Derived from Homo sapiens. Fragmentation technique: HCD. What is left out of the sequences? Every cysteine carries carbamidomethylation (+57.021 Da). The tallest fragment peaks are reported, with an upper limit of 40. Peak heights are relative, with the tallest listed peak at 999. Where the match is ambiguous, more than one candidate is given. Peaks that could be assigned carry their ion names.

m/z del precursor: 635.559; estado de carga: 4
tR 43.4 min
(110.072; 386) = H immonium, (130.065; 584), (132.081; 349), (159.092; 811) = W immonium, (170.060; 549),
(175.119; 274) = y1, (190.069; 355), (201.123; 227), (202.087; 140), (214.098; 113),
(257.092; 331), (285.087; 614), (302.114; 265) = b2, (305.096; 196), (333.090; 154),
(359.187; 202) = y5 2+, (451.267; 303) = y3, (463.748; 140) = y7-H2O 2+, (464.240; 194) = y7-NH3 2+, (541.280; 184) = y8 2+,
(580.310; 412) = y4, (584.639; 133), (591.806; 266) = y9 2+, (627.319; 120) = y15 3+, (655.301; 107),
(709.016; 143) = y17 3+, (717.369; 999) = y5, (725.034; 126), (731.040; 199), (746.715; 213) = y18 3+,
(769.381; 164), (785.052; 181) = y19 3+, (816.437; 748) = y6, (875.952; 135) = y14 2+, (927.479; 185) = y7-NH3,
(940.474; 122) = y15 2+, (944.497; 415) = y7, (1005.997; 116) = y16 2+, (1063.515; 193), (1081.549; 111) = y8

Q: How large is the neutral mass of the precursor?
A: Mass (neutral) 2538.207 Da, computed as (m/z − 1.00728) × 4.

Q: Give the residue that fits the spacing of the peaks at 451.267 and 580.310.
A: The residue matching the gap of 129.043 is glutamate (E), residue mass 129.043.

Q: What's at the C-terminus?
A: Arginine (R)

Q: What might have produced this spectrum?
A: {"WDLNMESRPVETHQVHEYLR": 0.99}

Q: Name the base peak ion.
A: mz=717.369; ion=y5; description=the last 5 residues (HEYLR), charge 1+